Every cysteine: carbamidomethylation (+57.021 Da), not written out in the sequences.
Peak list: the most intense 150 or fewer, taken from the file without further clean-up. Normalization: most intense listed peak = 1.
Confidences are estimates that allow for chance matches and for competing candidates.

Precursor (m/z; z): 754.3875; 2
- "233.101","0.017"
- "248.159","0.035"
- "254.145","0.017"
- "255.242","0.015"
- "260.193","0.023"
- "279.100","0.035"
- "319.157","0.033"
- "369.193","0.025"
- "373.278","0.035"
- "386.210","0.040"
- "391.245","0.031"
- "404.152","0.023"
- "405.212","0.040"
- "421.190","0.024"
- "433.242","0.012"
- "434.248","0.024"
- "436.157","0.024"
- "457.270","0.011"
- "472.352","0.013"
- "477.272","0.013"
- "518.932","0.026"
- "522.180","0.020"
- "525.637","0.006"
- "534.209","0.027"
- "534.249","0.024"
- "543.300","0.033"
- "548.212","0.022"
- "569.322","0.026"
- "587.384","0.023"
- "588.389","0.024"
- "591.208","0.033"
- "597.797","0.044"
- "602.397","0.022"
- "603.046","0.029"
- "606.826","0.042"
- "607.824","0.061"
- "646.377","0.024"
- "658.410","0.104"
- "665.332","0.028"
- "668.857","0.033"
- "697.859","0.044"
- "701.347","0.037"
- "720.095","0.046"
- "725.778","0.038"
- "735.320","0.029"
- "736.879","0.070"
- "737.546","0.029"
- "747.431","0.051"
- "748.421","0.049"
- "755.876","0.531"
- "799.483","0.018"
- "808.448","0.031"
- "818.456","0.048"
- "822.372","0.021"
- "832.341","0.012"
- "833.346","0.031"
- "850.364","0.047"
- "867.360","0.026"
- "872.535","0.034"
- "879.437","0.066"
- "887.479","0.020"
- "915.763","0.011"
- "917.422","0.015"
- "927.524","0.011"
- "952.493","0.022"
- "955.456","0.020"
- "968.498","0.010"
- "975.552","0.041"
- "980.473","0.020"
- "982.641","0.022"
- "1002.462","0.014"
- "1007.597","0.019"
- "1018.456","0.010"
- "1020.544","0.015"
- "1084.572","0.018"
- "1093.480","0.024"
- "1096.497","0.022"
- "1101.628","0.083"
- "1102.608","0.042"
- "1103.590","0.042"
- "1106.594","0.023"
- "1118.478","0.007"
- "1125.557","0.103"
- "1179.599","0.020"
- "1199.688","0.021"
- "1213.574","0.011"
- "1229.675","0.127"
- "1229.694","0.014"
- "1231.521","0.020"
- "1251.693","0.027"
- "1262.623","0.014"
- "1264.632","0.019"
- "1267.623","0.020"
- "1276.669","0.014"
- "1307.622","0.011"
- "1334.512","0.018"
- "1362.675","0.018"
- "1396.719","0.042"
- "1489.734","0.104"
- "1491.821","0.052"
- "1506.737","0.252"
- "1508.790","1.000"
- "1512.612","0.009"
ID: DYQDNK[+86.0368]ADVILK, probable
Modifications: hydroxyisobutyrylation on K6
Calculated mass: 1506.7566 Da
Precursor mass error: +2.6 ppm
Matched intensity: 14%
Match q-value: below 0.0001
Residues whose order the peaks leave open: D1-Y2, L11-K12
Identified fragments: 260.19 y2, 373.28 y3, 472.35 y4, 587.38 y5, 658.41 y6, 872.54 y7, 1101.63 y9, 1229.68 y10, 279.10 b2, 522.18 b4, 850.36 b6, 1084.57 y9-NH3, 606.83 y10-NH3(2+), 832.34 b6-H2O, 833.35 b6-NH3, 1118.48 b9-NH3

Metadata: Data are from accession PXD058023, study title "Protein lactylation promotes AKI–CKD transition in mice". In terms of species, the sample is from Mus musculus. Recorded for this sample: material: kidney. For digestion, trypsin was used. Tandem mass spectra were obtained on timsTOF Pro. Fragments with a clear isotope pattern were recalculated as singly charged ions.